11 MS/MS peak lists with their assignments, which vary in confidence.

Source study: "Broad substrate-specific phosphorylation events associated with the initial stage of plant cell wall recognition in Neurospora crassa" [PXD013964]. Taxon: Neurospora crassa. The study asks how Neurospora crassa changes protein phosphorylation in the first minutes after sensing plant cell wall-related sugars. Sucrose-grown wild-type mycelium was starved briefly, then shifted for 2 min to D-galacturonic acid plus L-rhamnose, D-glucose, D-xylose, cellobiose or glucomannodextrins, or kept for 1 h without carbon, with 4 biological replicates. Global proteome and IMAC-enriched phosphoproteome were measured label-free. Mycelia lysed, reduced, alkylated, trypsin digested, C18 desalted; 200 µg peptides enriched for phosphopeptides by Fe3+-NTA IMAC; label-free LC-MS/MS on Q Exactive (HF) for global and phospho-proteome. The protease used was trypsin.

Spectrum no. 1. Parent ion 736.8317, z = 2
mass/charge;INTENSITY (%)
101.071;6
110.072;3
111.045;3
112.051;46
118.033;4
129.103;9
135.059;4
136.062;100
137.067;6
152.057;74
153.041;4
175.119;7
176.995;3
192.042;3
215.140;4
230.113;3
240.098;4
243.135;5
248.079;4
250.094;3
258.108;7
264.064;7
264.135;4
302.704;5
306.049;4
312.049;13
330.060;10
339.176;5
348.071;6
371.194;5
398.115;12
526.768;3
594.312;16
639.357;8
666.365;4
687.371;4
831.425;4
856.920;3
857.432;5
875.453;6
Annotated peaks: 101.071 is immonium Q; 110.072 is immonium H; 175.119 is y1; 215.140 is a2; 243.135 is b2; 339.176 is y7-H3PO4(2+); 371.194 is b3; 594.312 is y6; 875.453 is y9-H3PO4
Best hit: IEQEPTT[+79.9663]PGGHAR
Confidence: 85%
Competing matches: IEQEPT[+79.9663]TPGGHAR, 5%
Precursor error: +2.2 ppm; Matched intensity: 14%; Bonds covered: 4 of 12; Protein: Phospholipase D1 (NCU03955, Q7RZB3)

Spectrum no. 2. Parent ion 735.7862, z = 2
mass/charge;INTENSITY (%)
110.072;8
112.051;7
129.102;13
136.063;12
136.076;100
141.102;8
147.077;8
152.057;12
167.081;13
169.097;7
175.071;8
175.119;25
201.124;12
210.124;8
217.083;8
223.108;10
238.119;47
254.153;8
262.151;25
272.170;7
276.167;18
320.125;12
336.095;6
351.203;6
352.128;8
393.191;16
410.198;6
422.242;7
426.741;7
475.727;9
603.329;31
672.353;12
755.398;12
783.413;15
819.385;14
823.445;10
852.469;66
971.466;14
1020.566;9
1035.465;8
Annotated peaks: 136.076 is immonium Y; 147.077 is a2; 175.071 is b2; 175.119 is y1; 217.083 is int. SE; 262.151 is y2; 320.125 is b3-H2O; 393.191 is y3; 410.198 is y7-H3PO4(2+); 603.329 is y5; 672.353 is y6-H3PO4; 819.385 is y7-H3PO4; 1035.465 is y9-H3PO4
Best hit: SSYSEM[+15.9949]S[+79.9663]PLMSR
Confidence: 99%
Precursor error: +0.7 ppm; Matched intensity: 43%; Bonds covered: 5 of 11; Protein: Nitrogen metabolite repression protein nmr (nmr, P23762)

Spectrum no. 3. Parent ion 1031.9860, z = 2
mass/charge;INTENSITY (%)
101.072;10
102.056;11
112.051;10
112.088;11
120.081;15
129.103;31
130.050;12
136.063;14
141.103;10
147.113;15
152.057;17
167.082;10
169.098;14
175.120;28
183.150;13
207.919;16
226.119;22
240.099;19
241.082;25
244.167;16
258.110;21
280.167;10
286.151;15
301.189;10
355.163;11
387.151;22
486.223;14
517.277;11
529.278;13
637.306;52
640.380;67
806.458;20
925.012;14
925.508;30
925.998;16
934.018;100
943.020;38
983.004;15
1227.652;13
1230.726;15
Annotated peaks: 101.072 is immonium Q; 102.056 is immonium E; 112.088 is immonium R-NH3; 175.120 is y1; 286.151 is b2; 637.306 is b6-H3PO4; 640.380 is y6; 806.458 is y8-H3PO4; 983.004 is prec-H3PO4(2+); 1230.726 is y12-H3PO4
Best hit: REGPQS[+79.9663]PLLTPS[+79.9663]PGPLTR
Confidence: 80%
Competing matches: REGPQS[+79.9663]PLLT[+79.9663]PSPGPLTR, 5%
Protein: UDP-glucose 6-dehydrogenase (NCU08228, Q7S3L5)

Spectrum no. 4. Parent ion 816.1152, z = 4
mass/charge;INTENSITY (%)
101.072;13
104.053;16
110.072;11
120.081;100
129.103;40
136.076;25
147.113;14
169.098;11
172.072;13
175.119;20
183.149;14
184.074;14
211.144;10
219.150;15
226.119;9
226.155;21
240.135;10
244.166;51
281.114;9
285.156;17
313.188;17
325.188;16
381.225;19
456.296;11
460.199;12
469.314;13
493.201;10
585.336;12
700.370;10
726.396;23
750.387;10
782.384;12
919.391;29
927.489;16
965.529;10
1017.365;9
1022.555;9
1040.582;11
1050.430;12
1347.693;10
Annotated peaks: 104.053 is immonium M; 110.072 is immonium H; 120.081 is immonium F; 129.103 is y1-H2O; 136.076 is immonium Y; 147.113 is y1; 169.098 is int. PA; 183.149 is int. PI-CO; 211.144 is int. PI; 226.119 is int. GPA; 240.135 is int. PAA; 325.188 is int. PIN; 381.225 is y3; 460.199 is b8-H3PO4(2+); 726.396 is y6; 919.391 is b8-H3PO4; 965.529 is y9; 1017.365 is b8; 1022.555 is y10; 1050.430 is b9-H3PO4
Best hit: RTYAS[+79.9663]ENDMPSEGSYPINFGPAAPFTPHK
Confidence: 60%
Competing matches: RT[+79.9663]YASENDMPSEGSYPINFGPAAPFTPHK, 30%
Protein: Proteophosphoglycan 5 (NCU06223, Q7SBT2)

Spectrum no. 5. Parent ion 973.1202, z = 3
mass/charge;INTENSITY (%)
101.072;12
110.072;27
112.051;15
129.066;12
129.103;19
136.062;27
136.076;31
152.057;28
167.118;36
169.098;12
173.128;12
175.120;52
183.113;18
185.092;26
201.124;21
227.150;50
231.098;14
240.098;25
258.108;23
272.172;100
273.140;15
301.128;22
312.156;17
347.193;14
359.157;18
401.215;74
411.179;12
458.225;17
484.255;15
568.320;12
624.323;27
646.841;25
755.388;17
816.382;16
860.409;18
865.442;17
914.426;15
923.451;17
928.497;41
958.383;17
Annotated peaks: 101.072 is immonium Q; 173.128 is a2; 175.120 is y1; 183.113 is b2-H2O; 201.124 is b2; 312.156 is b3-H2O; 359.157 is int. TEQ; 401.215 is y3; 458.225 is b4; 484.255 is y4-H3PO4; 755.388 is b7; 860.409 is y8-H3PO4; 958.383 is y8
Best hit: VTEQPTVTTGPETTTTTTLSTSTT[+79.9663]PER
Confidence: 70%
Competing matches: VTEQPTVTTGPETTTTTTLSTS[+79.9663]TTPER, 5%; VTEQPTVTTGPETTTTTTLS[+79.9663]TSTTPER, 5%
Protein: AMP-activated protein kinase glycogen-binding domain-containing protein (NCU03870, V5IM39)

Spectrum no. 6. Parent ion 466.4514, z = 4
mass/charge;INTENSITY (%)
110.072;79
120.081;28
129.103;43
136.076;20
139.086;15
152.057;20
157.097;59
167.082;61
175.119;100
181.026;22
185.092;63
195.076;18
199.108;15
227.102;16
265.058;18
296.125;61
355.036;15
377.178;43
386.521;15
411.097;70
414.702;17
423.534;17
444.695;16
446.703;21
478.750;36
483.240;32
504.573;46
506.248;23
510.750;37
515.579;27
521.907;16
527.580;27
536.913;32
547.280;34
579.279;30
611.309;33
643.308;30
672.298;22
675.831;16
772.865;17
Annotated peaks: 110.072 is immonium H; 157.097 is a2; 167.082 is b2-H2O; 175.119 is y1; 185.092 is b2; 199.108 is int. PE-CO; 227.102 is int. PE; 265.058 is int. PS[+79.9663]; 377.178 is y3; 386.521 is y9(3+); 414.702 is y7-CH4SO(2+); 444.695 is y14(4+); 446.703 is y7(2+); 478.750 is y8-CH4SO(2+); 504.573 is y12(3+); 510.750 is y8(2+); 547.280 is y9-CH4SO(2+); 579.279 is y9(2+); 611.309 is y10-CH4SO(2+); 643.308 is y10(2+); 672.298 is y6-CH4SO
Best hit: SPS[+79.9663]PEQHKRPM[+15.9949]DSDR
Confidence: 65%
Competing matches: S[+79.9663]PSPEQHKRPM[+15.9949]DSDR, 30%
Protein: Uncharacterized protein (NCU11338, A7UWV3)

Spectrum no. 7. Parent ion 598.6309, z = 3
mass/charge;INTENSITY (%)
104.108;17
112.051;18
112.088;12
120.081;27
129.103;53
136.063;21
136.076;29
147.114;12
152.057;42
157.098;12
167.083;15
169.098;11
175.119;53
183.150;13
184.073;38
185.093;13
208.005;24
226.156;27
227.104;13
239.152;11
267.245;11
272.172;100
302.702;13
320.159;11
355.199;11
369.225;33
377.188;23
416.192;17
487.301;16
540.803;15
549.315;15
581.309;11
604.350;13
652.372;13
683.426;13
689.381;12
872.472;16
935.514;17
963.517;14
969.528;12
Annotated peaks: 112.088 is immonium R-NH3; 157.098 is a2; 167.083 is b2-H2O; 175.119 is y1; 185.093 is b2; 272.172 is y2; 369.225 is y3; 377.188 is b7(2+); 416.192 is y7(2+); 935.514 is a9; 963.517 is b9
Best hit: SPMSRPPPLPPTS[+79.9663]PPR
Confidence: 70%
Competing matches: SPMSRPPPLPPT[+79.9663]SPPR, 15%
Protein: SH3 domain-containing protein (NCU07012, Q7S8D4)

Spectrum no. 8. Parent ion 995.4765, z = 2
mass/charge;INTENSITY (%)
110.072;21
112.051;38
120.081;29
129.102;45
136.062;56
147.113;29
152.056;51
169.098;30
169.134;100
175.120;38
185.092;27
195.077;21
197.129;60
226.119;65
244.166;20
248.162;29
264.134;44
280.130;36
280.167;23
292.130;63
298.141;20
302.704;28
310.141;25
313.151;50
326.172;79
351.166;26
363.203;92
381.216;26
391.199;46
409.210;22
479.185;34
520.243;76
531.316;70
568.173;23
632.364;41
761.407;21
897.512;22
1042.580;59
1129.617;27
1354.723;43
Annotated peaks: 129.102 is y1-H2O; 147.113 is y1; 248.162 is y2; 310.141 is b3-H3PO4; 313.151 is int. PQS; 326.172 is int. PVE; 409.210 is b4-H3PO4; 531.316 is y5; 632.364 is y6; 761.407 is y7; 1042.580 is y10; 1129.617 is y11; 1354.723 is y13
Best hit: [+42.0106]-ST[+79.9663]PVEPQSPALETPSVTK
Confidence: 50%
Competing matches: [+42.0106]-S[+79.9663]TPVEPQSPALETPSVTK, 45%
Protein: S-adenosyl-L-methionine-dependent methyltransferase (NCU07815, Q7SBE9)

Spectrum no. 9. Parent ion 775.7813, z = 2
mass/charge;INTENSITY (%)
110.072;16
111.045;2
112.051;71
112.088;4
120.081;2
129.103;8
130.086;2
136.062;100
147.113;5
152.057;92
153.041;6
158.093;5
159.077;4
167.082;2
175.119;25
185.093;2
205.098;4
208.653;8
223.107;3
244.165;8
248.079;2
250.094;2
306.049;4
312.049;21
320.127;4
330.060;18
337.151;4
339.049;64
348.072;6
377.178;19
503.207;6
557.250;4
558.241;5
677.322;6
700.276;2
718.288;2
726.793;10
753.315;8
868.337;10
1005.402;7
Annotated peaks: 110.072 is immonium H; 112.088 is immonium R-NH3; 120.081 is immonium F; 158.093 is y1-NH3; 175.119 is y1; 320.127 is b3-H3PO4; 377.178 is y3; 503.207 is y8(2+); 726.793 is prec-H3PO4(2+); 753.315 is y6; 868.337 is y7; 1005.402 is y8
Best hit: S[+79.9663]YSQHDNFDSDR
Confidence: 80%
Competing matches: SYS[+79.9663]QHDNFDSDR, 20%
Protein: TEM1 (NCU08878, Q7S789)

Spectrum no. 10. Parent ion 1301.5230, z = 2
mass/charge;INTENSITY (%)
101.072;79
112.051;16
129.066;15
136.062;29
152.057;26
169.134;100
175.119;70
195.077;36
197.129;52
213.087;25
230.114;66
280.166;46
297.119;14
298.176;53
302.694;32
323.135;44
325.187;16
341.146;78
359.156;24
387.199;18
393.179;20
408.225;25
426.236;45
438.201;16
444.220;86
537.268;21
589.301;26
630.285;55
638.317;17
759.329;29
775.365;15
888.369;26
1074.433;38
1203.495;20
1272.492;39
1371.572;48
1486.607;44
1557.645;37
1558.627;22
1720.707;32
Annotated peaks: 101.072 is immonium Q; 169.134 is int. PV-CO; 175.119 is y1; 197.129 is int. PV; 213.087 is b2-H2O; 230.114 is int. TQ; 280.166 is int. PVT-H2O; 298.176 is int. PVT; 325.187 is int. QPV; 341.146 is b3-H2O; 359.156 is b3; 387.199 is y3; 393.179 is int. TQY; 426.236 is int. TQPV; 438.201 is b4-H2O; 444.220 is y4; 537.268 is b5-H2O; 589.301 is int. PVTQY; 630.285 is y6; 638.317 is b6-H2O; 759.329 is y7; 888.369 is y8; 1074.433 is y10; 1272.492 is y12-H3PO4; 1371.572 is y13-H3PO4; 1720.707 is y16-H3PO4
Best hit: ETQPVTQYADVS[+79.9663]EGEEEGEGPDR
Confidence: 99%
Precursor error: -3.0 ppm; Matched intensity: 75%; Bonds covered: 8 of 22; Protein: WD repeat protein (NCU06489, Q7RYI5)

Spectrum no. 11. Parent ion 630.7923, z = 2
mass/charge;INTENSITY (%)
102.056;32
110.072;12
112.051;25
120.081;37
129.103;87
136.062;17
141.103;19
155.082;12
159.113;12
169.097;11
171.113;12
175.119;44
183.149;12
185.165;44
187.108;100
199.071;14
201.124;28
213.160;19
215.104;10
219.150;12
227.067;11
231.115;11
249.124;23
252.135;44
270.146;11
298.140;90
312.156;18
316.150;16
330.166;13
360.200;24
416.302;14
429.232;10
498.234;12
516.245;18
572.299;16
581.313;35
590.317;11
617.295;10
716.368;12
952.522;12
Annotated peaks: 102.056 is a1; 120.081 is immonium F; 187.108 is y2-H3PO4; 249.124 is a2; 312.156 is int. ETV-H2O; 316.150 is y3-H3PO4; 330.166 is int. ETV; 429.232 is y4-H3PO4; 516.245 is b4-H2O; 617.295 is b5-H2O; 716.368 is b6-H2O
Best hit: EFKETVLES[+79.9663]V
Confidence: 75%
Competing matches: EFKET[+79.9663]VLESV, 15%
Protein: Small ribosomal subunit protein eS1 (rps1, Q871N9)